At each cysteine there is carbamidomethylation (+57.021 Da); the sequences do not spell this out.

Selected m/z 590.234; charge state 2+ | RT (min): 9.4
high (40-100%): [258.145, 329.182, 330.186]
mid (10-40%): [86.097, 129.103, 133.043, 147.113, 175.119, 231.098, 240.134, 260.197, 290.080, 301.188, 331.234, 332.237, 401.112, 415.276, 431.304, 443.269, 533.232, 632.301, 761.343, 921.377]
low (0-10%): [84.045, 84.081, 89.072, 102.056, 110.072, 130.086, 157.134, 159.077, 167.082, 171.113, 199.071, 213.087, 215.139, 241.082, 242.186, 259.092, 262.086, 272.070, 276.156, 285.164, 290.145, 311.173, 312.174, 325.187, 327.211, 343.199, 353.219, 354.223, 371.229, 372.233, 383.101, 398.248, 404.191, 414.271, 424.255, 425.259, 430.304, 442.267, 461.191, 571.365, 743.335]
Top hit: EECEVENDR
Probability: 0.99
Alternative assignments: n/a
PTMs: only the fixed ones
Chemical formula: C44H70N14O22S
Intensity explained: 23%
Bond coverage: 7 of 8
Residues whose order the peaks leave open: none
Fragment ions: y1 at 175.12, y2 at 290.15, y3 at 404.19, y4 at 533.23, y5 at 632.30, y6 at 761.34, y7 at 921.38, y7++ at 461.19, b2 at 259.09, y6-H2O at 743.34, b2-H2O at 241.08, b3-H2O at 401.11, a1 at 102.06, a2 at 231.10, imm. E-H2O at 84.05, imm. C(cam) at 133.04

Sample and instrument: The proteins underwent trypsin digestion. These are HCD spectra.